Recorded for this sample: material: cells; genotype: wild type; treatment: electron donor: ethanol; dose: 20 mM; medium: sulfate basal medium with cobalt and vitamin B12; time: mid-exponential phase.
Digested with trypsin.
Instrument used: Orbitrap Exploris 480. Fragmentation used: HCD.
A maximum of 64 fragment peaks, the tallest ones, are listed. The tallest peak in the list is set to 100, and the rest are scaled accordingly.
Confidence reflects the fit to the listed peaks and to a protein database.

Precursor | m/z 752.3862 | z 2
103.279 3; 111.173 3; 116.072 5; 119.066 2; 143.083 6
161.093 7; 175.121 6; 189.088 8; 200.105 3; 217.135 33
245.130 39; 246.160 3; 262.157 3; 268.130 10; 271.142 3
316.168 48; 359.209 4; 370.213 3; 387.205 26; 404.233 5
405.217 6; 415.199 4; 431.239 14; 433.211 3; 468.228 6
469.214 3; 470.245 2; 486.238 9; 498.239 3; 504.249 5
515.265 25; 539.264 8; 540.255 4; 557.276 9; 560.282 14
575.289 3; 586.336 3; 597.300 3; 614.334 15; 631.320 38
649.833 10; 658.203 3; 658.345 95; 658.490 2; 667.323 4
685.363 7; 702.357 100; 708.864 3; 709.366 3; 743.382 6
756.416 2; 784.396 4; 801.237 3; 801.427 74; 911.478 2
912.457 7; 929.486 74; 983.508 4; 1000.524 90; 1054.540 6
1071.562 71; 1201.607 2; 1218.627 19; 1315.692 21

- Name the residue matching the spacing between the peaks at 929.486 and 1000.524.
  They sit 71.038 apart, and that matches alanine (A) (residue mass 71.037).

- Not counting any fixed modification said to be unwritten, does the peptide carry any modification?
  No, nothing to report.

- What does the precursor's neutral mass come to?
  Multiplying (m/z − 1.00728) by 2 gives a neutral mass of 1502.758 Da.

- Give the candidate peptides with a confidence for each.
  STPFAAQVAAENAAR, 99%

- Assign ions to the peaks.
  y1+ +R (175.12), y2+ +A (246.16), y4+ +NA (431.24), y5+ +E (560.28), y6+ +A (631.32), y7+ +A (702.36), y8+ +V (801.43), y9+ +Q (929.49), y10+ +A (1000.52), y11+ +A (1071.56), y12+ +F (1218.63), y13+ +P (1315.69), y13++ (658.35), y14++ +T (708.86), b2+ +ST (189.09), b4+ +PF (433.21), b5+ +A (504.25), b6+ +A (575.29), y9-H2O+ (911.48), y9-NH3+ (912.46), y11-NH3+ (1054.54), y12-NH3+ (1201.61), y13-NH3++ (649.83), b3-H2O+ (268.13), b4-H2O+ (415.20), b5-H2O+ (486.24), b6-H2O+ (557.28), a2+ (161.09), a4+ (405.22), parent-H2O++ (743.38), internal AA (143.08), internal AQ (200.11), internal PF-CO (217.14), internal PF (245.13), internal AAQ (271.14), internal PFA (316.17), internal AAQV (370.21), internal PFAA (387.21), internal PFAAQ (515.27), internal PFAAQV (614.33), y14++ M+1 (709.37)

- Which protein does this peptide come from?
  Small ribosomal subunit protein uS11 (rpsK, A0A4P6I3G5, Solidesulfovibrio carbinolicus), residues 57 to 71.

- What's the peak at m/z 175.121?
  m/z 175.121 corresponds to y1+, i.e. the last residue (R), charge 1+.

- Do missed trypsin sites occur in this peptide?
  None were missed.

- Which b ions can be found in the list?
  b2, b4, b5 and b6.